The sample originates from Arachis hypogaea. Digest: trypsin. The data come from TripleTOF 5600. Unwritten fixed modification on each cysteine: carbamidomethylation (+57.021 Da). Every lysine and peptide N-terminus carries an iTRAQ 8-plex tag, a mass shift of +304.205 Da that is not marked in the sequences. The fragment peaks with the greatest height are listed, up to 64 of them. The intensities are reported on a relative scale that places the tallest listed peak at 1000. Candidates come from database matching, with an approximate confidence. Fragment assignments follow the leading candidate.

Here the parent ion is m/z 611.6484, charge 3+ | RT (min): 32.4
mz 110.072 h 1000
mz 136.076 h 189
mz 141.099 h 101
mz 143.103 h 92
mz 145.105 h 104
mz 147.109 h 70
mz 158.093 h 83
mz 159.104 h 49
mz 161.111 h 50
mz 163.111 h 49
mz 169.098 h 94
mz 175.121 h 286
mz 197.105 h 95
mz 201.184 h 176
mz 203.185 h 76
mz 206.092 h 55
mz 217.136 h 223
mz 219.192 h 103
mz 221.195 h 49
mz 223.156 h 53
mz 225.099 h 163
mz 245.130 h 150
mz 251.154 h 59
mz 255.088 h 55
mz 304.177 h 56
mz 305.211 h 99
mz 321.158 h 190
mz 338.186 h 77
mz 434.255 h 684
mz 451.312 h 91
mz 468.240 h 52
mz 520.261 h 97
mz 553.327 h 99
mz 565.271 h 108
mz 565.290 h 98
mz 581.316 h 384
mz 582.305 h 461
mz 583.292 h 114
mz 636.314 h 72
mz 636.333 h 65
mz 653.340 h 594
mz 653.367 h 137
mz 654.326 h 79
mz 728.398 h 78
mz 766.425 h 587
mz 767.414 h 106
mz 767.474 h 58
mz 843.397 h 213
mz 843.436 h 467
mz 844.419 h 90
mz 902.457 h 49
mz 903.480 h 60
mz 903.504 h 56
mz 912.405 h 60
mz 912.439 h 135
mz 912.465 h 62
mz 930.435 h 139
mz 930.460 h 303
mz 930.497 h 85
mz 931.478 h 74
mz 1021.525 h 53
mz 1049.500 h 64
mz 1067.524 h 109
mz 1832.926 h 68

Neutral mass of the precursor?
Neutral mass: 1831.923 Da; formula: (m/z − 1.00728) × 3.

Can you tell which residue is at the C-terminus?
Arginine (R).

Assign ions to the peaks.
Imm-H 110.072, Imm-Y 136.076, y1-NH3 158.093, int(AP) 169.098, y1 175.121, int(SH-CO) 197.105, int(PF-CO) 217.136, int(SH) 225.099, int(PF) 245.130, y2-NH3 321.158, y2 338.186, b1 434.255, a2 553.327, y4-NH3 565.271, b2 581.316, y4 582.305, y5-NH3 636.314, y5 653.340, b3 728.398, y6 766.425, b4 843.436, a5 902.457, y7 903.480, b5-H2O 912.439, b5 930.460, b6-H2O 1049.500, b6 1067.524, parent 1832.926

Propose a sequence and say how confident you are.
- EFFDSHLAPFYR (99%)

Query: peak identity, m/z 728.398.
m/z 728.398 is labelled b3, which refers to the first 3 residues (EFF), charge 1+.

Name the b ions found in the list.
b1, b2, b3, b4, b5 and b6.

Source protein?
SSD domain-containing protein (Ahy_B07g088955, A0A444YG35), residues 409 to 420 (shared; other genes: 1).

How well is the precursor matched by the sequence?
The calculated m/z is 611.6473, so the error is +1.8 ppm.